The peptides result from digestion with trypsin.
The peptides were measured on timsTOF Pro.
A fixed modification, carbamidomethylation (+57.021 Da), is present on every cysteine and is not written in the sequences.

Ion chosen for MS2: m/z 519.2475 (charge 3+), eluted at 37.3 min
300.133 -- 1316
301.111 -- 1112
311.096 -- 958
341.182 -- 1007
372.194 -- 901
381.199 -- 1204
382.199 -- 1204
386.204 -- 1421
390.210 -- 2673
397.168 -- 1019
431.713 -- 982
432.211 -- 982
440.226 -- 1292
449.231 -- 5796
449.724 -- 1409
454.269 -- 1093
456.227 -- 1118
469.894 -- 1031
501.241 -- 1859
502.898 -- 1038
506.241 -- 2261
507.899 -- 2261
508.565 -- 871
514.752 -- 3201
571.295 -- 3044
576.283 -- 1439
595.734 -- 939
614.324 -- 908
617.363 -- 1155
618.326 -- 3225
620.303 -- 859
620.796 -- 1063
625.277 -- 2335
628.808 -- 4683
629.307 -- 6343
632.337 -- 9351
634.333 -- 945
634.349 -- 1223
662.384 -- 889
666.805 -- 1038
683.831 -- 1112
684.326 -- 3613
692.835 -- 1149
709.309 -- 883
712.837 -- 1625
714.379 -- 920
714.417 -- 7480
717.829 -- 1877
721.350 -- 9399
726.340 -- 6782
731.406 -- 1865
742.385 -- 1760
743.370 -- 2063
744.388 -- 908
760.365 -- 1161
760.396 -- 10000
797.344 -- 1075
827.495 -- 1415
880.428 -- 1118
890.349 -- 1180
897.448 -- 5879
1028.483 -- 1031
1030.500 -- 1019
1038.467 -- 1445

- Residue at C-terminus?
  Arginine, R.

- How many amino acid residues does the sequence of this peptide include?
  Residue count: 13.

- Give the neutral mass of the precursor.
  Computed: 1554.721 Da. Method: (m/z − 1.00728) × 3.

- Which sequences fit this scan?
  NGQDIMHQIEQSR
Probability: 99%

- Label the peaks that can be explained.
  300.133 b3; 372.194 y3-H2O; 390.210 y3; 397.168 internal MHQ; 440.226 y7-H2O(2+); 449.231 y7(2+); 501.241 y4-H2O; 506.241 y8-NH3(2+); 514.752 y8(2+); 571.295 y9(2+); 614.324 y5-H2O; 628.808 y10(2+); 629.307 y10(2+) M+1; 632.337 y5; 683.831 y11-H2O(2+); 684.326 y11-NH3(2+); 692.835 y11(2+); 712.837 y12-NH3(2+); 721.350 y12(2+); 742.385 y6-H2O; 743.370 y6-NH3; 760.396 y6; 880.428 y7-NH3; 897.448 y7

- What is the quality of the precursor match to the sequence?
  The theoretical value, m/z 519.2476, yields a relative error of -0.1 ppm.

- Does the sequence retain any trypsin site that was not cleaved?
  None were missed.

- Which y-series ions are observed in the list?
  y3, y5, y6, y7, y8, y9, y10, y11 and y12.